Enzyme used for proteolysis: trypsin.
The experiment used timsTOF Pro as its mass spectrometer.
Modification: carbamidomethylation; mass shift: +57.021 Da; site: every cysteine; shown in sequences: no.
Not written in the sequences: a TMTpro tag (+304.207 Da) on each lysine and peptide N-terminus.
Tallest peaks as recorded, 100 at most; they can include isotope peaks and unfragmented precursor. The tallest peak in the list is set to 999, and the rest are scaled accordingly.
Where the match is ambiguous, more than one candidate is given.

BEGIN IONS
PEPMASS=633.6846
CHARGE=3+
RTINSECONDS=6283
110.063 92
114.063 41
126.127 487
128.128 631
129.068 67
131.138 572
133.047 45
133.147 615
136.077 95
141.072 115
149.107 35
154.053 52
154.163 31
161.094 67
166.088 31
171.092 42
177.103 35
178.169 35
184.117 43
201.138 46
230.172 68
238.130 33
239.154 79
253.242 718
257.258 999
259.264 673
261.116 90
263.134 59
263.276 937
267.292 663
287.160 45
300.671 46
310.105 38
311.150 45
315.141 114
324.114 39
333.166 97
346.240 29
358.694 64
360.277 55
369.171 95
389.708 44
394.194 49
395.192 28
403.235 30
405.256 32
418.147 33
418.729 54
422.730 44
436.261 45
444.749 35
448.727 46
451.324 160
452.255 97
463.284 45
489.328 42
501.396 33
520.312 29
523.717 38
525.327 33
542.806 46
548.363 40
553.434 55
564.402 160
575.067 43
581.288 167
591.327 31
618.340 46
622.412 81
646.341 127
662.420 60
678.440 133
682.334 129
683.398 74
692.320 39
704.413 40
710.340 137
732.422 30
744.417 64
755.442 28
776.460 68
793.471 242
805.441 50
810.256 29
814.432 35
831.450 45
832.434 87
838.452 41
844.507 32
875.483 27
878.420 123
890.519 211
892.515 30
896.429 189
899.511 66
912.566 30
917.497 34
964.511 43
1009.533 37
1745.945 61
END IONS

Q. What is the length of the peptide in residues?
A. A total of 11 residues.

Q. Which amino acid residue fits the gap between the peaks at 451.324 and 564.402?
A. The residue mass of leucine or isoleucine (L/I) is 113.084, which matches the gap of 113.078.

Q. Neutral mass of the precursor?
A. The m/z less the proton mass (1.00728), all multiplied by 3, is 1898.032 Da.

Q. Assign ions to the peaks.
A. 126.127 reporter ion, 128.128 reporter ion, 131.138 reporter ion, 133.147 reporter ion, 451.324 y1, 452.255 b1, 564.402 y2, 581.288 b2, 678.440 y3, 682.334 a3, 692.320 b3-18, 710.340 b3, 776.460 y4-17, 793.471 y4, 832.434 b5-64, 878.420 b5-18, 890.519 y5, 896.429 b5, 1009.533 b6

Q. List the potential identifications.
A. M(+15.99)EEVSLPDNIK, 0.99